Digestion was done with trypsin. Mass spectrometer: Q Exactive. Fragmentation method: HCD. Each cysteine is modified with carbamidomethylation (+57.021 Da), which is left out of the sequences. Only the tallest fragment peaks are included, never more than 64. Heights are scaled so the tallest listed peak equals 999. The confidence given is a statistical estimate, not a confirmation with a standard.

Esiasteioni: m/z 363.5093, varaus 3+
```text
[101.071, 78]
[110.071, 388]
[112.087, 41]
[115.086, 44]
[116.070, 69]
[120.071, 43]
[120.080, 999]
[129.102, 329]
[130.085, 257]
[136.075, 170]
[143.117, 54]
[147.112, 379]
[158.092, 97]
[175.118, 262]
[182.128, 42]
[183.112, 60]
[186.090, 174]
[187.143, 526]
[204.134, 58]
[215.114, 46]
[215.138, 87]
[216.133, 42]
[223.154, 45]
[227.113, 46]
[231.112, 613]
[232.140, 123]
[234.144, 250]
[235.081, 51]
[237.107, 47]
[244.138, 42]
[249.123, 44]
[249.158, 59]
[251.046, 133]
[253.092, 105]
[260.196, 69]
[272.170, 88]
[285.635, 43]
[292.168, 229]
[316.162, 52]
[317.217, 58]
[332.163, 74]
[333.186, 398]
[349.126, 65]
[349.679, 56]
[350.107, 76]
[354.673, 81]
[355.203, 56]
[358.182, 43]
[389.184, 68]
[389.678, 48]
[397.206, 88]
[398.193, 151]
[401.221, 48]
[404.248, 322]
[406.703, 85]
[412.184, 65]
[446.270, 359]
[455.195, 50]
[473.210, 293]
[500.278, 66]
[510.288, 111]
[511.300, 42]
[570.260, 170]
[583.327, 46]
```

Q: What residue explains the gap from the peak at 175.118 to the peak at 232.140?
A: Gap: 57.022 | Match: glycine (G) | Residue mass: 57.021

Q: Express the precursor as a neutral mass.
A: 1087.506 Da = 3 × (m/z − 1.00728).

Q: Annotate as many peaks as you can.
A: 175.118: y1 +R, 232.140: y2 +G, 333.186: y3 +T, 446.270: y4 +I, 583.327: y5 +H, 292.168: y5(2+), 349.679: y6(2+) +D, 406.703: y7(2+) +N, 158.092: y1-NH3, 215.114: y2-NH3, 316.162: y3-NH3, 398.193: y7-NH3(2+), 249.123: a2, 110.071: imm H, 112.087: imm R-NH3, 120.080: imm F

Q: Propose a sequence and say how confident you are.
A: EFNDHITGR - 99%
Probably mixed in: SRNDPISGLK, 3+, precursor 362.87. Ions: 147.112: y1, 244.138: b2, 260.196: y2, 317.217: y3, 358.182: b3, 404.248: y4, 473.210: b4, 570.260: b5